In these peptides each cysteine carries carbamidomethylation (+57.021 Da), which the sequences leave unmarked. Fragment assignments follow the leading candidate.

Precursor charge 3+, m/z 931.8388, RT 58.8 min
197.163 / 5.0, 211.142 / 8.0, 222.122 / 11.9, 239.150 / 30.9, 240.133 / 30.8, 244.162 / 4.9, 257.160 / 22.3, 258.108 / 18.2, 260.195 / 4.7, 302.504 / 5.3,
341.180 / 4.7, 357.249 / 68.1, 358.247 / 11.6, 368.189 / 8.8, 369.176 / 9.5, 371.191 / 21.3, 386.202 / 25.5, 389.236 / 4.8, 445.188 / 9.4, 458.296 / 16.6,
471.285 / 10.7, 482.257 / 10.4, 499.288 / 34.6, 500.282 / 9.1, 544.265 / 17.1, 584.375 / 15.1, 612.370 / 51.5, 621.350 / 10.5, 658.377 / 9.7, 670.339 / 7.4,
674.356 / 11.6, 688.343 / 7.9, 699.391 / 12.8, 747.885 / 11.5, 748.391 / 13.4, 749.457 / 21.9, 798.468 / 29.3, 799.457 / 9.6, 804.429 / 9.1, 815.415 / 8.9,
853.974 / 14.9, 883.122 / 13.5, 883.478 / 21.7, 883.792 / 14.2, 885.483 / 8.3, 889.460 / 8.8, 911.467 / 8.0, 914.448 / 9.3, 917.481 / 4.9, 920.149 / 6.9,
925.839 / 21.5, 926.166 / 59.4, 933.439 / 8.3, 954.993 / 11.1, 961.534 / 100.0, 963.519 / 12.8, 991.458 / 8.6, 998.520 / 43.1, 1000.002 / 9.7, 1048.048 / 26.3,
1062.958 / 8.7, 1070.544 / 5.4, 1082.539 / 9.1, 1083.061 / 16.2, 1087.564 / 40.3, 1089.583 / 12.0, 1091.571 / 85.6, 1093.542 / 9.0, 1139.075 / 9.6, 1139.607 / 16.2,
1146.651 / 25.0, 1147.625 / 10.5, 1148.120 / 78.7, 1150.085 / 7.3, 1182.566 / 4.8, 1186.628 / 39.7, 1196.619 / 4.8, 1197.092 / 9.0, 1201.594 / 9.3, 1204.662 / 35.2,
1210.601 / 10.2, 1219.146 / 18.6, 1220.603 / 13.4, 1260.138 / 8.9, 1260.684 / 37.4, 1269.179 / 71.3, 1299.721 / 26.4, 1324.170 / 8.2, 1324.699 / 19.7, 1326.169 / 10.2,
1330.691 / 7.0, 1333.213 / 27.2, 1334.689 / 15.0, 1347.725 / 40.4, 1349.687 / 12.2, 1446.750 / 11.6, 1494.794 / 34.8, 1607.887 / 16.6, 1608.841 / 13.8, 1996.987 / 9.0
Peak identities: 260.195 [y2], 357.249 [y3], 458.296 [y4], 621.350 [y5], 749.457 [y6], 961.534 [y8], 1146.651 [y10], 1260.684 [y11], 1347.725 [y12], 674.356 [y12++], 1494.794 [y13], 1607.887 [y14], 804.429 [y14++], 853.974 [y15++], 954.993 [y17++], 998.520 [y18++], 1048.048 [y19++], 1091.571 [y20++], 1148.120 [y21++], 1204.662 [y22++], 1269.179 [y23++], 1333.213 [y24++], 257.160 [b2], 386.202 [b3], 499.288 [b4], 612.370 [b5], 699.391 [b6], 798.468 [b7], 1087.564 [b10], 1186.628 [b11], 1299.721 [b12], 1219.146 [b22++], 1330.691 [y12-NH3], 1083.061 [y20-NH3++], 1139.607 [y21-NH3++], 1324.699 [y24-NH3++], 239.150 [b2-H2O], 240.133 [b2-NH3], 368.189 [b3-H2O], 369.176 [b3-NH3], 482.257 [b4-NH3], 1070.544 [b10-NH3], 815.415 [b15-H2O++], 1210.601 [b22-NH3++], 584.375 [a5], 925.839 [p-H2O+++], 926.166 [p-NH3+++], 211.142 [internal PI], 258.108 [internal QE], 341.180 [internal KPD], 371.191 [internal QEI]
Ranked matches: {"KQEIISVSSDVLFSNGKPDKYTPIK": 0.99}
Mods: none
Precursor mass error: -0.5 ppm
Share of listed intensity explained: 75%
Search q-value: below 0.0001
Protein's organism: Nasonia vitripennis
Measured neutral mass: 2792.495 Da

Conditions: The sample material stems from Nasonia vitripennis. The proteins underwent trypsin digestion. Data were collected on Q Exactive HF.